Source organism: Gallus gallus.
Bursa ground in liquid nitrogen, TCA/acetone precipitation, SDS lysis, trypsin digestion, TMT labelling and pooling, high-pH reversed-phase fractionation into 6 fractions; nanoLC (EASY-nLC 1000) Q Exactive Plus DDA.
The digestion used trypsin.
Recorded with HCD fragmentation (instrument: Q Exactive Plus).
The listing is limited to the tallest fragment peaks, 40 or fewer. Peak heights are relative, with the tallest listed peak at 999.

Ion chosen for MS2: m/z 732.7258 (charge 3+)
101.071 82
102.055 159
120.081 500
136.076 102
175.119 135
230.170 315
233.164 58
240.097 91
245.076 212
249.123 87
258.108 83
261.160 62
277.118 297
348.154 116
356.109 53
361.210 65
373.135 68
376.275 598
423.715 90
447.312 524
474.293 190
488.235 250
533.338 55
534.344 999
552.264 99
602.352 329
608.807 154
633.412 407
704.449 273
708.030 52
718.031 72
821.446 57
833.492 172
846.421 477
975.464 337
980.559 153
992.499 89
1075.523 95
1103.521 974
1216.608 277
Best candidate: [TMT6plex]-MIQEDEQIFEAVSAK[TMT6plex]
Estimated confidence: 99%
Mods: a TMT 6/10/11-plex tag on the N-terminus and a TMT 6/10/11-plex tag on K15 | Molecular formula: C91[13C]8H160N20[15N]2O31S | Calculated mass: 2195.1550 Da | Matched intensity: 87% | Observed mass: 2195.156 Da | Residues the ladder does not order: E4-D5
Ion assignments:
101.071 82 imm. Q
102.055 159 imm. E
120.081 500 imm. F
136.076 102 ?
175.119 135 ?
230.170 315 intact tag
233.164 58 internal-IF-CO
240.097 91 internal-QE-H2O
245.076 212 internal-ED
249.123 87 internal-FE-CO
258.108 83 internal-QE
261.160 62 internal-IF
277.118 297 internal-FE
348.154 116 internal-FEA
356.109 53 ?
361.210 65 b1
373.135 68 internal-QED
376.275 598 y1
423.715 90 ?
447.312 524 y2
474.293 190 b2
488.235 250 ?
533.338 55 ?
534.344 999 y3
552.264 99 ?
602.352 329 b3
608.807 154 ?
633.412 407 y4
704.449 273 y5
708.030 52 ?
718.031 72 ?
821.446 57 ?
833.492 172 y6
846.421 477 b5
975.464 337 b6
980.559 153 y7
992.499 89 ?
1075.523 95 a7
1103.521 974 b7
1216.608 277 b8